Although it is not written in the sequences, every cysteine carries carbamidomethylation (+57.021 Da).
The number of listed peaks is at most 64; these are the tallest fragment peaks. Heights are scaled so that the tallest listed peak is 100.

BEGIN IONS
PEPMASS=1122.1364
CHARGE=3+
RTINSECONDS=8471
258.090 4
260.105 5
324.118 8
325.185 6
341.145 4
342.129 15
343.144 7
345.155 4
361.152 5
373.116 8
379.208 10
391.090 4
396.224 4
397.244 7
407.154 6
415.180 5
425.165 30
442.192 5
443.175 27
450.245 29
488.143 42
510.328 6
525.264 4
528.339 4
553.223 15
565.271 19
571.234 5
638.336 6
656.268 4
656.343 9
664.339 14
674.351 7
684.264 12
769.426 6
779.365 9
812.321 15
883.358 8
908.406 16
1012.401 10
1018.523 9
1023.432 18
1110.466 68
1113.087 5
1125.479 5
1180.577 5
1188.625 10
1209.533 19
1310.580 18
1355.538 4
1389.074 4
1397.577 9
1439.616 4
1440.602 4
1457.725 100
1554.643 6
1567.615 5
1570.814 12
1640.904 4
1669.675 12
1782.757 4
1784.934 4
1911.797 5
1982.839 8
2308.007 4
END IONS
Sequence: (pyro)-QTETQPCDDPVQAELDDETVSDEDVDAGFR
How sure: confident
Also possible: none close
Mods: cyclisation to pyroglutamate on the N-terminus
Molecular formula: C137H206N36O61S
Error: +0.9 ppm
Share of listed intensity explained: 62%
Backbone bonds with an ion: 19 of 29
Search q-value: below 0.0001
Precursor neutral mass: 3363.387 Da
Ion assignments: 258.09 [int(PC)], 324.12 [b3-H2O], 325.19 [int(PVQ)], 342.13 [b3], 373.12 [int(PCD)], 379.21 [y3], 391.09 [int(CDD)], 396.22 [int(PVQA)], 415.18 [a4], 425.17 [b4-H2O], 443.18 [b4], 450.25 [y4], 488.14 [int(PCDD)], 525.26 [int(PVQAE)], 553.22 [b5-H2O], 565.27 [y5], 571.23 [b5], 664.34 [y6], 684.26 [int(PCDDPV)], 779.37 [y7], 908.41 [y8], 1023.43 [y9], 1110.47 [y10], 1209.53 [y11], 1310.58 [y12], 1389.07 [y25-NH3^2], 1397.58 [y25^2], 1439.62 [y13], 1554.64 [y14], 1669.68 [y15], 1782.76 [y16], 1911.80 [y17], 1982.84 [y18]
Probable co-eluting peptide: MQTVTLIPGDGIGPEISSAVMK, 2+, precursor 1122.58. Ions: 260.11 [b2], 361.15 [b3], 674.35 [b6], 1018.52 [y10], 1188.63 [y12], 1457.73 [y15], 1570.81 [y16], 1784.93 [y18]

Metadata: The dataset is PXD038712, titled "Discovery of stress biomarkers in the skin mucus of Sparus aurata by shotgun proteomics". The sample was obtained from Sparus aurata. Conditions of this sample: material: skin mucus; treatment: repeated net-handling. The protein sample was treated with trypsin for digestion. Acquired on Q Exactive.